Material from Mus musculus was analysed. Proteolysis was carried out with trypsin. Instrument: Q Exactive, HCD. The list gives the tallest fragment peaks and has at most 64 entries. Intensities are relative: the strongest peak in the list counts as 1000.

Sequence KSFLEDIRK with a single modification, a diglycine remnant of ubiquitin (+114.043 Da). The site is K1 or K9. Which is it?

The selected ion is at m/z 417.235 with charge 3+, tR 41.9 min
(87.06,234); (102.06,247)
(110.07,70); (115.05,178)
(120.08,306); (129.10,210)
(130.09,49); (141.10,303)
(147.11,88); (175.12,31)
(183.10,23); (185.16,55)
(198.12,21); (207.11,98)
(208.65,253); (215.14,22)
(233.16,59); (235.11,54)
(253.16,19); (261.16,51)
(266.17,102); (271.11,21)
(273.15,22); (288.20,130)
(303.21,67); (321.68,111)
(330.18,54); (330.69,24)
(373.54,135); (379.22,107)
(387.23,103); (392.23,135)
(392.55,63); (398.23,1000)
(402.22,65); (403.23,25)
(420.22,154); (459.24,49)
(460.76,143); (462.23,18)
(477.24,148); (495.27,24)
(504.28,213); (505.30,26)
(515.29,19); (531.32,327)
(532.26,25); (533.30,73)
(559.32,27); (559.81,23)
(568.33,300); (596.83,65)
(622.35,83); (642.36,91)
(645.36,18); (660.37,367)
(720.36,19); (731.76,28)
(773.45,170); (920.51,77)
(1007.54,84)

Agreement with y3++ at 208.65, y4+ at 531.32 and y5+ at 660.37 is found for K1 but not for K9. The location is K1: K(+114.04)SFLEDIRK.

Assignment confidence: 99%
Labelled peaks: imm(E) = 102.06 | imm(F) = 120.08 | y1-H2O+ = 129.10 | y1-NH3+ = 130.09 | y1+ = 147.11 | internal SF-CO = 207.11 | y3++ = 208.65 | internal FL-CO = 233.16 | internal SF = 235.11 | internal FL = 261.16 | y4++ = 266.17 | y2+ = 303.21 | y5-H2O++ = 321.68 | b2+ = 330.18 | y5++ = 330.69 | y6++ = 387.23 | b3-H2O+ = 459.24 | y7++ = 460.76 | b3+ = 477.24 | y8-H2O++ = 495.27 | y8++ = 504.28 | y4+ = 531.32 | y5-H2O+ = 642.36 | y5+ = 660.37 | y6+ = 773.45 | y7+ = 920.51 | y8+ = 1007.54